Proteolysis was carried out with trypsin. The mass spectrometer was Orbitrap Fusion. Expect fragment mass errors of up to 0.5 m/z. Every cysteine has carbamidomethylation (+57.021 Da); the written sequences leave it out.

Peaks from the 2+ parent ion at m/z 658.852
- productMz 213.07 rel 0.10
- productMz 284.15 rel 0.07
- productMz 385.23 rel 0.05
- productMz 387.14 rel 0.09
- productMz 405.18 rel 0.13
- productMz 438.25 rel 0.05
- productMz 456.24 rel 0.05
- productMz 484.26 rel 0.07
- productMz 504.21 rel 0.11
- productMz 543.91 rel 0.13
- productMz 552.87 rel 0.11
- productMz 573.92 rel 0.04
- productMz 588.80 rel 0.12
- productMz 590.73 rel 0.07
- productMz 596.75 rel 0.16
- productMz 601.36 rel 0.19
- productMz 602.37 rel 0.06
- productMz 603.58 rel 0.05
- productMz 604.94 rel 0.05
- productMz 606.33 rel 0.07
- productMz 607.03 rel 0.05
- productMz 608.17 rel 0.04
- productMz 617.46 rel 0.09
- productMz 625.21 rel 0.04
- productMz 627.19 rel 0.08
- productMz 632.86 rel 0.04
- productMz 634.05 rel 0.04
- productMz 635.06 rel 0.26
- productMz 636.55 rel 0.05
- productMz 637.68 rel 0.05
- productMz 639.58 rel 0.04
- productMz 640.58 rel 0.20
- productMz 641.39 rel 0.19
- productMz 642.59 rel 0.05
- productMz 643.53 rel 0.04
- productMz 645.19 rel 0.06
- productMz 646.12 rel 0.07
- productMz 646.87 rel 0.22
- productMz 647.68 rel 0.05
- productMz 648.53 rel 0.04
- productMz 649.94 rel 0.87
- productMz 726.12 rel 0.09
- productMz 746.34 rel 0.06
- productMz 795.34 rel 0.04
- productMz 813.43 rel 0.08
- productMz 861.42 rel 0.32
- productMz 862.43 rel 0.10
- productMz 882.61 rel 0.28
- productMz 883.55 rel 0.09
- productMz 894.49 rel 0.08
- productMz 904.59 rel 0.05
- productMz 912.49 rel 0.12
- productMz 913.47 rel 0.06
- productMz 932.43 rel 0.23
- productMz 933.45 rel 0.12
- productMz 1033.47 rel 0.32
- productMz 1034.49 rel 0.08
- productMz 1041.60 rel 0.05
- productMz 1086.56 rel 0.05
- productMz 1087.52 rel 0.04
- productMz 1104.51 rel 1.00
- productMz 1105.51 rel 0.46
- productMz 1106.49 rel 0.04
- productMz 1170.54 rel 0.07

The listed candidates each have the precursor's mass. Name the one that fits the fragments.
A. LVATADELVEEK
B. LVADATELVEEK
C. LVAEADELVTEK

Option A.

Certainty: 0.99
Explained peaks: 405.18 y3 +EEK, 504.21 y4 +V, 617.46 y5 +L, 746.34 y6 +E, 861.42 y7 +D, 932.43 y8 +A, 1033.47 y9 +T, 1104.51 y10 +A, 552.87 y10++, 213.07 b2 +LV, 284.15 b3 +A, 385.23 b4 +T, 456.24 b5 +A, 813.43 b8 +DEL, 912.49 b9 +V, 1041.60 b10 +E, 1170.54 b11 +E, 387.14 y3-H2O, 1086.56 y10-H2O, 543.91 y10-H2O++, 438.25 b5-H2O, 795.34 b8-H2O, 894.49 b9-H2O, 649.94 precursor-H2O++, 862.43 y7 13C, 913.47 b9 13C, 933.45 y8 13C, 1034.49 y9 13C, 1105.51 y10 13C